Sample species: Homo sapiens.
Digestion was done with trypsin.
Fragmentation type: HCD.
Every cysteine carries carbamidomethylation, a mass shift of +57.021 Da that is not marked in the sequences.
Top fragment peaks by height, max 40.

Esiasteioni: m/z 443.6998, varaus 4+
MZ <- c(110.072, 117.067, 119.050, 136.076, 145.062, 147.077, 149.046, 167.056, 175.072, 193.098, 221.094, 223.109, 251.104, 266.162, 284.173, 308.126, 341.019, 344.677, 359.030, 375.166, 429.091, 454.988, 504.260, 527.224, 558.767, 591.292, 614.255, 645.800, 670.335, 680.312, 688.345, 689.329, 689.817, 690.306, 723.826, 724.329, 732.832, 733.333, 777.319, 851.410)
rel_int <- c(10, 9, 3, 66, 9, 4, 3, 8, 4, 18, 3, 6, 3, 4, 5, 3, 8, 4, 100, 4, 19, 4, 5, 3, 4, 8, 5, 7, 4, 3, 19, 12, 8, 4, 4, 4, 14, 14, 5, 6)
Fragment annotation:
| m/z | ion |
|---|---|
| 110.072 | imm. H |
| 117.067 | a2 |
| 136.076 | imm. Y |
| 145.062 | b2 |
| 147.077 | internal-SS-28 |
| 175.072 | internal-SS |
| 193.098 | internal-GY-28 |
| 221.094 | internal-GY |
| 223.109 | internal-YS-28 |
| 251.104 | internal-YS |
| 266.162 | y2-18 |
| 284.173 | y2 |
| 308.126 | b3 |
| 344.677 | y6(2+) |
| 504.260 | y4 |
| 558.767 | y9(2+) |
| 591.292 | y5 |
| 645.800 | y11(2+) |
| 670.335 | y6-18 |
| 680.312 | y12-18(2+) |
| 688.345 | y6 |
| 723.826 | y13-18(2+) |
| 724.329 | y13-18(2+)+i |
| 732.832 | y13(2+) |
| 733.333 | y13(2+)+i |
| 851.410 | y7 |
Interpretation: SGYSSSSHQYPSGYHK [secure, 99%]
PTMs: none | Chemical formula: C77H106N22O27 | Theoretical neutral mass: 1770.7598 Da | Precursor mass error: +5.8 ppm | Matched intensity: 56% | Backbone bonds with an ion: 9 of 15 | Protein match: Serine/threonine-protein kinase PAK 5 (PAK5, Q9P286) | Neutral mass: 1770.770 Da | Stretches of unproven order: S1-G2, H8-Q9, G13-Y14, H15-K16